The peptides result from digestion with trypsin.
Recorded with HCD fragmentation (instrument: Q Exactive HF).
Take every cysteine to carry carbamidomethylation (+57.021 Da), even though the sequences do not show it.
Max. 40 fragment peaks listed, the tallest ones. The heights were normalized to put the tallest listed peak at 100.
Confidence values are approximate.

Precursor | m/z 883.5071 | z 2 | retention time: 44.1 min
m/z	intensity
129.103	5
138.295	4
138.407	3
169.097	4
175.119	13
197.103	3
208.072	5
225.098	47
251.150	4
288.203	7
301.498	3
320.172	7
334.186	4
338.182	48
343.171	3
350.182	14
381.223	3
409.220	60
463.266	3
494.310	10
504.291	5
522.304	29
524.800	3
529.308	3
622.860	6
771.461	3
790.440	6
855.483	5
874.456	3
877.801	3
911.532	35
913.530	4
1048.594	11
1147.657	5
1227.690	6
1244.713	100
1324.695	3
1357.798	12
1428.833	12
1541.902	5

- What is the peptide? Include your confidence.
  {"SHLALPVHPLTAGPSLR": 0.99}

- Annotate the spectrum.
  * 1244.713 = y12
* 409.220 = b4
* 338.182 = b3
* 225.098 = b2
* 911.532 = y9
* 522.304 = b5
* 175.119 = y1
* 1428.833 = y14
* 1357.798 = y13
* 1048.594 = y10
* 494.310 = a5
* 320.172 = b3-18
* 288.203 = y2
* 622.860 = y12^2+
* 1227.690 = y12-17
* 855.483 = b8
* 1147.657 = y11
* 504.291 = b5-18
* 334.186 = internal PVH
* 251.150 = internal HL
* 524.800 = y10^2+
* 529.308 = y5
* 381.223 = a4
* 771.461 = y15^2+
* 197.103 = a2

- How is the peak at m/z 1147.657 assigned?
  The identity of the m/z 1147.657 peak is y11: the last 11 residues (VHPLTAGPSLR), charge 1+.

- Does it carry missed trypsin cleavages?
  There are none.

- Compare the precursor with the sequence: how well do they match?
  The calculated m/z comes out at 883.5072, for an error of -0.1 ppm.